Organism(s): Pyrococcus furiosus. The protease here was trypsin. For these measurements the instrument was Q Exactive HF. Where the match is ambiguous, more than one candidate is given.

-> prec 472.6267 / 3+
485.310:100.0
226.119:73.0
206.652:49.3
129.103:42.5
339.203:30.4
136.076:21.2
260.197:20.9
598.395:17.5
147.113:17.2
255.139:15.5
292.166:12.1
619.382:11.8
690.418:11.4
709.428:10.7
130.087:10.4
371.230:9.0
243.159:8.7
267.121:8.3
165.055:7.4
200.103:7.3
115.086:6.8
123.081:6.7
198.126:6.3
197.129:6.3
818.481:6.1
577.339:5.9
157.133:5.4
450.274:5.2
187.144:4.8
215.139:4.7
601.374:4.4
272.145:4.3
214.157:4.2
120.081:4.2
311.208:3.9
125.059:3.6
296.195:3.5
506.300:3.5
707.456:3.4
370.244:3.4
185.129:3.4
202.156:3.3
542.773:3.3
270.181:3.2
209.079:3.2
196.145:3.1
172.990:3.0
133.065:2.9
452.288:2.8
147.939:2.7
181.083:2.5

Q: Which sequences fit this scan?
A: YKITLAQLPQIK (very strong, 99%)

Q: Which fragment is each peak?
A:
y1-H2O+	129.103
y1-NH3+	130.087
Imm-Y	136.076
y1+	147.113
int. LA-CO	157.133
int. LA	185.129
int. IT-CO	187.144
int. IT-H2O	197.129
int. PQ-CO	198.126
int. AQ	200.103
int. IT	215.139
int. PQ	226.119
y4++	243.159
y2+	260.197
b2+	292.166
int. QLP	339.203
y3-H2O+	370.244
y3-NH3+	371.230
int. LPQI	452.288
y4+	485.310
b4+	506.300
y5+	598.395
b5-H2O+	601.374
b5+	619.382
b6+	690.418
y6-NH3+	709.428
b7+	818.481

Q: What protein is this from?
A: DNA-directed RNA polymerase subunit Rpo5 (rpo5, Q8U0M2), residues 33 to 44.

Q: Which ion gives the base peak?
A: The peak at m/z 485.310 is the ion y4+, which here means the last 4 residues (PQIK), charge 1+.

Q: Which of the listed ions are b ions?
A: b2, b4, b5, b6 and b7.

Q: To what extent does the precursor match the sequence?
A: The error is +2.5 ppm relative to the theoretical m/z of 472.6255.